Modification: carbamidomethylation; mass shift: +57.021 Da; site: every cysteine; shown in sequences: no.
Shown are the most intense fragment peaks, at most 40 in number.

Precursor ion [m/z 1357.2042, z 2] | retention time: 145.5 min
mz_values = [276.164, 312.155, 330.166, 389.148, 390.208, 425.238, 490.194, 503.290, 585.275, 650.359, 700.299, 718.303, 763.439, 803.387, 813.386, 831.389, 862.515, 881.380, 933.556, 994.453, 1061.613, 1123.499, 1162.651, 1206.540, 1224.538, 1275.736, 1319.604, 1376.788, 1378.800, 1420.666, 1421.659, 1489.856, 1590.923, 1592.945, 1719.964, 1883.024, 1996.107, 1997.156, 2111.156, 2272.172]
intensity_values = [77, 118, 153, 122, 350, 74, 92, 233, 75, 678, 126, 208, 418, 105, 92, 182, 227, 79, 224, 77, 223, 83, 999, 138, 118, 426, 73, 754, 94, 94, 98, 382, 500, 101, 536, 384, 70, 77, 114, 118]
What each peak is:
276.16,y2 +TR
390.21,y3 +N
503.29,y4 +L
650.36,y5 +F
763.44,y6 +I
862.52,y7 +V
933.56,y8 +A
1061.61,y9 +Q
1162.65,y10 +T
1275.74,y11 +I
1376.79,y12 +T
1489.86,y13 +L
1590.92,y14 +T
1719.96,y15 +E
1883.02,y16 +Y
1996.11,y17 +L
2111.16,y18 +D
330.17,b3 +LDT
718.30,b6 +LCD
831.39,b7 +L
994.45,b8 +Y
1123.50,b9 +E
1224.54,b10 +T
312.16,b3-H2O
425.24,b4-H2O
585.28,b5-H2O
700.30,b6-H2O
813.39,b7-H2O
1206.54,b10-H2O
1319.60,b11-H2O
1420.67,b12-H2O
389.15,LCD internal
490.19,DTLC internal
1421.66,b12-H2O+i
Hits:
#1 LDTLCDLYETLTITQAVIFLNTR	50%
#2 LDTLCDLYETLTITQAVIFINTR	50%
These differ only by I and L, which have the same mass.
Observed mass: 2712.394 Da

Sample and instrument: The material is from Cricetulus griseus. Digestion enzyme: trypsin. Recorded with HCD fragmentation (instrument: Orbitrap Eclipse).